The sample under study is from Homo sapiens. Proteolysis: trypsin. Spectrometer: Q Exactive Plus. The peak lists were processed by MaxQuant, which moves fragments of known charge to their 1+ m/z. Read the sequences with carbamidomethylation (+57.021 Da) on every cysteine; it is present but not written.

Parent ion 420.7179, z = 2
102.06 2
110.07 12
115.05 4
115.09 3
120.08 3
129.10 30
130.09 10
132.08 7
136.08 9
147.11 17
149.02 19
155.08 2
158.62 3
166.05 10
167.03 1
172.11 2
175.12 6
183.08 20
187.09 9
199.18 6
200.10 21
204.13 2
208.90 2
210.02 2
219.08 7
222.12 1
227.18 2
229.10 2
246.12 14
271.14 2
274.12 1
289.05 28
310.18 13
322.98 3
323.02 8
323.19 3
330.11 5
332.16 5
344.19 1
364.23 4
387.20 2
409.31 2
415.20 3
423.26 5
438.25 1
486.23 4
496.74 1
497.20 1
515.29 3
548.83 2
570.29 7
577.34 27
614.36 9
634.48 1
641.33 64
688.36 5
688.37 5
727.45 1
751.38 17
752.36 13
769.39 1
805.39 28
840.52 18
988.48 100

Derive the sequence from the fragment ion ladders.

Precursor (2+) at m/z 420.7179: neutral mass 839.421 Da.

y series (read from the C-terminus; start 19.018, water plus a proton):
y1 147.11: +128.09 = K
y2 310.18: +163.07 = Y
y3 423.26: +113.08 = L/I
y4 570.29: +147.03 = M(+15.99)
y5 641.33: +71.04 = A
y6 769.39: +128.06 = Q
Between the last y ion and the whole peptide (MH+): 71.04 = A

b ladder as read from the N-terminus, with a proton (1.007) as the base:
b2 200.10: +199.09 = possibly A + Q
b3 271.14: +71.04 = A

The match is AQAM(ox)IYK (calculated mass 839.421 Da). The steps do not tell L from I, so the letters chosen there are not shown by the ladders.

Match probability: 99%
Peak labels: 147.11 is y1, 310.18 is y2, 423.26 is y3, 570.29 is y4, 641.33 is y5, 769.39 is y6, 200.10 is b2, 271.14 is b3, 129.10 is y1-H2O, 130.09 is y1-NH3, 577.34 is y5-CH4SO, 752.36 is y6-NH3, 183.08 is b2-NH3, 172.11 is a2, 332.16 is internal AM(ox)I, 136.08 is Imm-Y